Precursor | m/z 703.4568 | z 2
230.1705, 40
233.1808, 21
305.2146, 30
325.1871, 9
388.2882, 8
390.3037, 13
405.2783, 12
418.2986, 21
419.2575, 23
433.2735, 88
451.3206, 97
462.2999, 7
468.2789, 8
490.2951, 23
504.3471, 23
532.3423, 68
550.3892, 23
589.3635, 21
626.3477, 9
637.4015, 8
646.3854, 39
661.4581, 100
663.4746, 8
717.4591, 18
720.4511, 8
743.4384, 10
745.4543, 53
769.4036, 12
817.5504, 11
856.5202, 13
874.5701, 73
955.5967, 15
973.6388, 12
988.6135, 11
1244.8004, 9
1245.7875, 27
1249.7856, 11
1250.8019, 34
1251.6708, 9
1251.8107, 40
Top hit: [TMTpro]-NAVGVPIK[TMTpro] - firm, 99%
Mods: a TMTpro tag on the N-terminus and a TMTpro tag on K8 | Calculated monoisotopic mass: 1404.8950 Da | Matched intensity: 41% | Bonds covered: 6 of 7 | Protein match: Intermembrane lipid transfer protein VPS13C (VPS13C, Q709C8) | Residues: 2428-2435 | Organism: Homo sapiens | Measured neutral mass: 1404.899 Da | Order not fixed by the main ion series: P6-I7
Labelled peaks: intact tag at 305.2146, b1+ at 419.2575, y1+ at 451.3206, a2+ at 462.2999, b2+ at 490.2951, b3+ at 589.3635, b4+ at 646.3854, y3+ at 661.4581, a5+ at 717.4591, b5+ at 745.4543, y5+ at 817.5504, b7+ at 955.5967

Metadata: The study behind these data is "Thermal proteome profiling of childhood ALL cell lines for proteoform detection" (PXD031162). The analysed material came from Homo sapiens. Recorded for this sample: material: cells; health: childhood B cell precursor acute lymphoblastic leukemia; extract: soluble protein after heat treatment; fraction: 56. Peptides were generated by digestion with trypsin. Instrument and fragmentation method: Q Exactive HF, HCD.